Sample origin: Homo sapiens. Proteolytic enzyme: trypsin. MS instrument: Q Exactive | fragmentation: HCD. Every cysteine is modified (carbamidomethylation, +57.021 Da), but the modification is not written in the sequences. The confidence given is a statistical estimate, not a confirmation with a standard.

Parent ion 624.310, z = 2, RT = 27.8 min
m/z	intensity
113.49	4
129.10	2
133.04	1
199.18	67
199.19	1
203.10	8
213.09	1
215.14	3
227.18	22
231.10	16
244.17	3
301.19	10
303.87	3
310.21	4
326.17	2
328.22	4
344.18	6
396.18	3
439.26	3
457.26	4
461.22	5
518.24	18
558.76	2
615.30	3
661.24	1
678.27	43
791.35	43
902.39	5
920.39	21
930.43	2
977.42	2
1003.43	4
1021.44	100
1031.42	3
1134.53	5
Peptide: LITEICGCGPK (near certain, 99%)
Modifications: only the fixed ones; Calculated mass: 1246.6050 Da; Intensity explained: 97%; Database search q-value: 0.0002; Residues whose order the peaks leave open: P10-K11
Explained peaks:
| m/z | ion |
|---|---|
| 129.10 | y1-H2O |
| 133.04 | immonium C(cam) |
| 199.18 | a2 |
| 203.10 | internal-TE-CO |
| 213.09 | internal-TE-H2O |
| 215.14 | internal-IT |
| 227.18 | b2 |
| 231.10 | internal-TE |
| 244.17 | y2 |
| 301.19 | y3 |
| 310.21 | b3-H2O |
| 326.17 | internal-ITE-H2O |
| 328.22 | b3 |
| 344.18 | internal-ITE |
| 396.18 | y7++ |
| 439.26 | b4-H2O |
| 457.26 | b4 |
| 461.22 | y4 |
| 518.24 | y5 |
| 558.76 | y10-H2O++ |
| 615.30 | parent-H2O++ |
| 661.24 | y6-NH3 |
| 678.27 | y6 |
| 791.35 | y7 |
| 902.39 | y8-H2O |
| 920.39 | y8 |
| 1003.43 | y9-H2O |
| 1021.44 | y9 |
| 1134.53 | y10 |